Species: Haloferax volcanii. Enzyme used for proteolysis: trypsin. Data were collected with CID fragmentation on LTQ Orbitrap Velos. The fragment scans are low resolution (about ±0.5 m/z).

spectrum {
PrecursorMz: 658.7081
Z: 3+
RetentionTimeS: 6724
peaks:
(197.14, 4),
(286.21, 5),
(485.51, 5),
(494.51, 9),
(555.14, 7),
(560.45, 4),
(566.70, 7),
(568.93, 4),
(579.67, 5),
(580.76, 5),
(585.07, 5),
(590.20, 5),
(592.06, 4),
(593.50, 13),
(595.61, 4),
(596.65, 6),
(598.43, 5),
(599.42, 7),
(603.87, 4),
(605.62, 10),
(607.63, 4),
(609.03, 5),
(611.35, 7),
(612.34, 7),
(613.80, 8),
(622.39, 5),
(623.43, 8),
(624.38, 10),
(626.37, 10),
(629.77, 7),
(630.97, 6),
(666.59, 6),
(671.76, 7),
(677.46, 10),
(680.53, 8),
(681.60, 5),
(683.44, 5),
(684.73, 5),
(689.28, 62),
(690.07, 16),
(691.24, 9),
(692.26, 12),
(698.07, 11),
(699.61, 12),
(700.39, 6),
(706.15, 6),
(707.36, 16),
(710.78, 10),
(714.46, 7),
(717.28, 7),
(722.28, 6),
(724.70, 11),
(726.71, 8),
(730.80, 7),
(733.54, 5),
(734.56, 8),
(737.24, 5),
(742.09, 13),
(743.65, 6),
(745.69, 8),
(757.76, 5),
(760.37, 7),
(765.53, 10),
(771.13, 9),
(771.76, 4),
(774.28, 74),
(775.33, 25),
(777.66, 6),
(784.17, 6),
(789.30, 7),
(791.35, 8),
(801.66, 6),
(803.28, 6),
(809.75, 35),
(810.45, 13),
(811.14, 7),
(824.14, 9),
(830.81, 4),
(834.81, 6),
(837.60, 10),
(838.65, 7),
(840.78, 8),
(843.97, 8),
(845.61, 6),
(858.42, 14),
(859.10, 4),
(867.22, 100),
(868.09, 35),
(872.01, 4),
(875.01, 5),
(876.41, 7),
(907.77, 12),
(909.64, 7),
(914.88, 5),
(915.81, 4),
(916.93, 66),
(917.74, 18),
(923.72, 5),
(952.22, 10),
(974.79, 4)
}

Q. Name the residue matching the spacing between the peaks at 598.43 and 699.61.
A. The residue mass of threonine (T) is 101.05, which matches the gap of 101.18.

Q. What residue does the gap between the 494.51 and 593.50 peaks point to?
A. The two peaks differ by 98.99; this matches valine (V), residue mass 99.07.

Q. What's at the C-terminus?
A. Lysine (K).

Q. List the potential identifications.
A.
#1 AAVDAGLTPVKLNMVVFTK, 0.99

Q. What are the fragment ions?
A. 485.51 -> b6, 494.51 -> y4, 593.50 -> y5, 598.43 -> b7, 689.28 -> y12^2+, 699.61 -> b8, 724.70 -> y6, 745.69 -> y13^2+, 774.28 -> y14^2+, 809.75 -> y15^2+, 867.22 -> y16^2+, 907.77 -> y17-H2O^2+, 916.93 -> y17^2+, 952.22 -> y18^2+

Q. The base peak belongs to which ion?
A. m/z 867.22 is assigned as y16^2+, that is, the last 16 residues (DAGLTPVKLNMVVFTK), charge 2+.